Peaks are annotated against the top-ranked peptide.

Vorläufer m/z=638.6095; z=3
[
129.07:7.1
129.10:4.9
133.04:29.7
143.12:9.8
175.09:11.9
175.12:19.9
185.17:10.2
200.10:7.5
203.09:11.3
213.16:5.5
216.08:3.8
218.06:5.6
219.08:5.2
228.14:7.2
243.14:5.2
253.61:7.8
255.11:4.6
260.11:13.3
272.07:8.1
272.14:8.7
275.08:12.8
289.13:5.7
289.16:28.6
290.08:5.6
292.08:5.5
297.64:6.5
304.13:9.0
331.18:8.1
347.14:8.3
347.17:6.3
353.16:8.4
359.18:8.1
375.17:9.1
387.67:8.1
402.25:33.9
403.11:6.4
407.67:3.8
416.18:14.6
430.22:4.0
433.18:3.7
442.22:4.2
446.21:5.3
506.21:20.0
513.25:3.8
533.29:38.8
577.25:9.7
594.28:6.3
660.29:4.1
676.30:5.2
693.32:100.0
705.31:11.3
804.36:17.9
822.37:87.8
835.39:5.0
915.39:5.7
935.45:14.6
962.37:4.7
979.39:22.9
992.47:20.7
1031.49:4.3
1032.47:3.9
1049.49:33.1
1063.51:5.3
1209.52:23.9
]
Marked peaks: 175.12 = y1 +R, 289.16 = y2 +N, 402.25 = y3 +L, 533.29 = y4 +M, 693.32 = y5 +C(cam), 347.17 = y5^2, 822.37 = y6 +E, 935.45 = y7 +L, 992.47 = y8 +G, 1049.49 = y9 +G, 1209.52 = y10 +C(cam), 203.09 = b2 +MA, 260.11 = b3 +G, 359.18 = b4 +V, 506.21 = b5 +M(ox), 577.25 = b6 +A, 705.31 = b7 +Q, 979.39 = b10 +C(cam)GG, 272.14 = y2-NH3, 676.30 = y5-NH3, 804.36 = y6-H2O, 1031.49 = y9-H2O, 1032.47 = y9-NH3, 660.29 = y11-H2O^2, 442.22 = b5-CH4SO, 513.25 = b6-CH4SO, 915.39 = b10-CH4SO, 962.37 = b10-NH3, 175.09 = a2, 331.18 = a4, 129.07 = int AG, 200.10 = int AQ, 218.06 = int C(cam)G, 219.08 = int M(ox)A, 228.14 = int LN, 243.14 = int LE, 272.07 = int EC(cam)-H2O, 275.08 = int C(cam)GG, 290.08 = int EC(cam), 292.08 = int C(cam)M, 304.13 = int GVM(ox), 347.14 = int M(ox)AQ, 375.17 = int AGVM(ox), 446.21 = int VM(ox)AQ, 133.04 = C(cam) immonium
What it could be: {"MAGVM(ox)AQC(cam)GGLEC(cam)MLNR": 0.95}
Modified residues: oxidation on M5, carbamidomethylation on C8 and carbamidomethylation on C13; Calculated mass: 1912.8086 Da; Precursor error: -1.0 ppm; Matched intensity: 85%; Cleavages seen: 15 of 16; Neutral mass: 1912.807 Da; Order not shown by the fragments: M1-A2

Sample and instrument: Digestion of the proteins employed trypsin. Measured on Orbitrap Exploris 480 (HCD).